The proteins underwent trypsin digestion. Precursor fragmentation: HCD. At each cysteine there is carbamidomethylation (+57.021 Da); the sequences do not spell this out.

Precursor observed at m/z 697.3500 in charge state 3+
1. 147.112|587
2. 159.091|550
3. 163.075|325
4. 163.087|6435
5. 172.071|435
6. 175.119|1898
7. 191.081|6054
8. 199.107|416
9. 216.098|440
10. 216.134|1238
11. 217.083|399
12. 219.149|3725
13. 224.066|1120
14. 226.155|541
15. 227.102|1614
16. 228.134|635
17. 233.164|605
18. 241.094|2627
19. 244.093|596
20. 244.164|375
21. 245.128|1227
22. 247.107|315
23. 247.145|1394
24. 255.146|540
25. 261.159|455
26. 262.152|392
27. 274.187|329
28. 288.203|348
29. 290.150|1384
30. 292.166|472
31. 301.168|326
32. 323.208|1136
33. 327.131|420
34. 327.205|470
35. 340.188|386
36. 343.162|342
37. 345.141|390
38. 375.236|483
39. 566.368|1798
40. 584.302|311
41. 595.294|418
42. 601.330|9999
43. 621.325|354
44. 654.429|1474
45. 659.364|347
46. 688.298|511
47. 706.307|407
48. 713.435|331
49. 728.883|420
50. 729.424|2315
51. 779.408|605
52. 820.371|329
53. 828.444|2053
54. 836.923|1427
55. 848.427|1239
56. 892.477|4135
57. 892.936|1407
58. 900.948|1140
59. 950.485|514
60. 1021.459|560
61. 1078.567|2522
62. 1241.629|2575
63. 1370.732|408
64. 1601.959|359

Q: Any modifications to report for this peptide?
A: Yes, the peptide carries carbamylation on the N-terminus.

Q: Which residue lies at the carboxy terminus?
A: R, that is, arginine.

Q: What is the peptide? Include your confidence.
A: (carb)-FVQDTSKYWYKPEISR
Certainty: 99%

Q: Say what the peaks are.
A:
* 601.33 = y5
* 163.09 = a1
* 191.08 = b1
* 1241.63 = y9
* 1078.57 = y8
* 729.42 = y6
* 175.12 = y1
* 227.10 = internal PE
* 836.92 = y13²⁺
* 290.15 = b2
* 216.13 = internal SK
* 900.95 = y14²⁺
* 228.13 = internal VQ
* 779.41 = y12²⁺
* 244.09 = internal QD
* 159.09 = immonium W
* 226.16 = internal KP
* 950.49 = y15²⁺
* 375.24 = y3
* 292.17 = y5-H2O²⁺
* 216.10 = internal QD-CO
* 327.13 = internal QDT-H2O
* 728.88 = y11²⁺
* 199.11 = internal PE-CO
* 217.08 = internal DT
* 262.15 = y2
* 345.14 = internal QDT
* 340.19 = internal PEI
* 621.33 = y9²⁺
* 343.16 = internal VQD
* 301.17 = y5²⁺
* 584.30 = y5-NH3

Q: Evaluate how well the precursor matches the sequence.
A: The deviation from the calculated m/z of 697.3496 is +0.6 ppm.

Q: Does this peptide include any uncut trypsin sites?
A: It contains 1, located after K7.

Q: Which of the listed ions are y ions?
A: y1, y2, y3, y5, y6, y8, y9, y11, y12, y13, y14 and y15.